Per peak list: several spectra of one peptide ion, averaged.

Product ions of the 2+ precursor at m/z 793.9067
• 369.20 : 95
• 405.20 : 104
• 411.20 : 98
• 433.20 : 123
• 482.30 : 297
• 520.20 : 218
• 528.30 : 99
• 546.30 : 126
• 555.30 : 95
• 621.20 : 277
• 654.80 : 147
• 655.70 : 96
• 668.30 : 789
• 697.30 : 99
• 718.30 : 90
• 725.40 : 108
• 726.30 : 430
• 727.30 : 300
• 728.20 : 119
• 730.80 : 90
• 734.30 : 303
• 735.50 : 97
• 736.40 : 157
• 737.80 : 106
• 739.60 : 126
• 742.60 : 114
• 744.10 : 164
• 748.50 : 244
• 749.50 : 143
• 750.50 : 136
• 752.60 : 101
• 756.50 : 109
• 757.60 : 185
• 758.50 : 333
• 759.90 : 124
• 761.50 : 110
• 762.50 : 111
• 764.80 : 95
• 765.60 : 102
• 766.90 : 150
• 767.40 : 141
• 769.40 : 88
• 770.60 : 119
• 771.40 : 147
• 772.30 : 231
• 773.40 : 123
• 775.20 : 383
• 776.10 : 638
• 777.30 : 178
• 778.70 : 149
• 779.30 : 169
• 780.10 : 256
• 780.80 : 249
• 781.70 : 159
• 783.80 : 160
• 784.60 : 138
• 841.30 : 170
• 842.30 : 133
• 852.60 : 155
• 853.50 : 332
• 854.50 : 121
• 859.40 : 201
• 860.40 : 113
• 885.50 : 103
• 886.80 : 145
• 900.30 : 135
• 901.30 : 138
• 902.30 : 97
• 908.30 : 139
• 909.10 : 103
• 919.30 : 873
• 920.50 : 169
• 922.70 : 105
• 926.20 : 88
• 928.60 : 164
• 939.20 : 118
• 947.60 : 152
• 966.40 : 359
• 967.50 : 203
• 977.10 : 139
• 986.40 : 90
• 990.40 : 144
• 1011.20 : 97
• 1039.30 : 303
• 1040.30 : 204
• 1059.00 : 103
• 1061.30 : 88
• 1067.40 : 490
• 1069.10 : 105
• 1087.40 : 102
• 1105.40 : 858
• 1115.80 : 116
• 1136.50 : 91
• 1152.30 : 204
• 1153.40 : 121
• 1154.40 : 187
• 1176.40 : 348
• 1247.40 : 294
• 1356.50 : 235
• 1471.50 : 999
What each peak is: y4 at 433.20 | y5 at 520.20 | y6 at 621.20 | y7 at 734.30 | y9 at 919.30 | y10 at 1105.40 | y11 at 1176.40 | y12 at 1247.40 | b4 at 411.20 | b5 at 482.30 | b6 at 668.30 | b7 at 725.40 | b8 at 853.50 | b9 at 966.40 | b10 at 1067.40 | b13 at 1356.50 | b14 at 1471.50 | b11-H2O at 1136.50 | b8 iso1 at 854.50 | b9 iso1 at 967.50
Best match: LIIAAWGQLTSSDDP
Match confidence: high
Modified residues: none | Matched intensity: 38% | Bonds covered: 11 of 14 | Residues whose order the peaks leave open: S12-D13

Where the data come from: Biological source: Rattus norvegicus. The fragments were produced by CID. Fragment masses are of low resolution, good to about 0.5 m/z.